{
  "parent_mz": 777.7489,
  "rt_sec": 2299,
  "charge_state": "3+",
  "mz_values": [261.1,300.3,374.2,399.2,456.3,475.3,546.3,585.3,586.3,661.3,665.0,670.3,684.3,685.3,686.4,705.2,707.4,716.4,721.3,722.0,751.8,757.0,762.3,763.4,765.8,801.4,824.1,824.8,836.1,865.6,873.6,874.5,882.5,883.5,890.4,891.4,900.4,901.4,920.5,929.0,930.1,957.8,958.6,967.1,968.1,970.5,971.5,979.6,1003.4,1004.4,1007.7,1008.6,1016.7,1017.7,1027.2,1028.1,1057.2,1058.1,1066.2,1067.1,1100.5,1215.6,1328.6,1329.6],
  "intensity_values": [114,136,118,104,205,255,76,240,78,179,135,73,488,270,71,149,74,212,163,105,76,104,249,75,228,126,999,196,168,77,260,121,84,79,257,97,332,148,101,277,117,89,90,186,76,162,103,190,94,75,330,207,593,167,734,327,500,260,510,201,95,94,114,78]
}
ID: SLVVDSSLVAEDLIQTDATINK
ID confidence: secure
Also possible: none found
Chemical formula: C100H171N25O38 | Mass error: +1.4 ppm | Intensity explained: 59% | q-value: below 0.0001 | Neutral mass: 2330.225 Da
Peaks accounted for:
y2 +NK: 261.1
y3 +I: 374.2
y4 +T: 475.3
y5 +A: 546.3
y6 +D: 661.3
y7 +T: 762.3
y8 +Q: 890.4
y9 +I: 1003.4
y13^2: 716.4
y14^2 +V: 765.8
y18^2: 967.1
y19^2 +V: 1016.7
y20^2 +V: 1066.2
b3 +SLV: 300.3
b4 +V: 399.2
b8: 801.4
b9 +V: 900.4
b11 +AE: 1100.5
b12 +D: 1215.6
b13 +L: 1328.6
b13^2: 665.0
b14^2 +I: 721.3
b16^2 +QT: 836.1
b18^2 +DA: 929.0
b19^2 +T: 979.6
y13-H2O^2: 707.4
y14-H2O^2: 757.0
y19-H2O^2: 1007.7
y20-H2O^2: 1057.2
b7-H2O: 670.3
b9-H2O: 882.5
b19-H2O^2: 970.5
b20-H2O^2: 1027.2
y7 iso1: 763.4
y8 iso1: 891.4
b9 iso1: 901.4
y9 iso1: 1004.4
b13 iso1: 1329.6

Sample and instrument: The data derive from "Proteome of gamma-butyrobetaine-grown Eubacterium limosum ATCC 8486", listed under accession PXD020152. Sample origin: Eubacterium limosum. Conditions of this sample: strain: ATCC 8486; genome: CP019962.1; material: cells; treatment: gamma-butyrobetaine as growth substrate; dose: 50 mM; medium: defined anaerobic low salt medium. Proteins were digested with trypsin. Mass spectrometer: Orbitrap Fusion. Fragments were measured at unit resolution, so match them within 0.5 m/z.